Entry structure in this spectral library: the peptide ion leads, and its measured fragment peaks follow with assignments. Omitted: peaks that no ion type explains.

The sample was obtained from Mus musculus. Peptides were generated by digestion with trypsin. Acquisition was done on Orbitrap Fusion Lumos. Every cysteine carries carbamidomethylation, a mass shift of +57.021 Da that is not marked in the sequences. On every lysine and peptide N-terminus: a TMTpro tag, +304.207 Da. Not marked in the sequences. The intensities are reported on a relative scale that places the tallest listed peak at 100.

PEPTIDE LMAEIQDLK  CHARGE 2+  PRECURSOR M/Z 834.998
101.072 15 immonium Q
305.216 54 whole tag
390.305 32 a1
418.301 100 b1
451.322 63 y1
549.341 33 b2
564.406 50 y2
620.378 38 b3
749.426 64 b4
1105.592 40 b7
1218.676 31 b8
Confidence: 99%

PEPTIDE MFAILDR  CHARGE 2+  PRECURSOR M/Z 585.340
112.087 7 immonium R-NH3
120.081 26 immonium F
158.093 12 y1-NH3
175.120 100 y1
273.122 11 y2-NH3
290.149 6 y2
305.216 14 whole tag
332.201 5 int(FAI)
386.203 6 y3-NH3
403.231 6 y3
408.260 5 a1
436.257 9 b1
516.309 5 y4
583.324 17 b2
587.361 6 y5
654.360 28 b3
734.426 12 y6
767.447 11 b4
995.538 6 b6
Confidence: 99%

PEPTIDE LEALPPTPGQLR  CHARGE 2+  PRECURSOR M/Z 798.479
158.093 3 y1-NH3
175.120 18 y1
283.142 12 int(PGQ)
288.204 3 y2
296.162 8 int(PPT)
305.216 15 whole tag
390.305 13 a1
396.226 5 int(PGQL)
418.300 26 b1
519.351 6 a2
547.343 37 b2
553.312 20 y5-NH3
570.337 21 y5
578.295 5 int(PPTPGQ)
590.387 9 a3
618.381 65 b3
703.469 12 a4
731.465 50 b4
751.409 4 y7-NH3
768.441 15 y7
848.465 50 y8-NH3
865.493 100 y8
978.578 15 y9
1049.615 31 y10
1160.645 3 y11-H2O
1178.656 20 y11
1291.732 7 b10-NH3
Confidence: 99%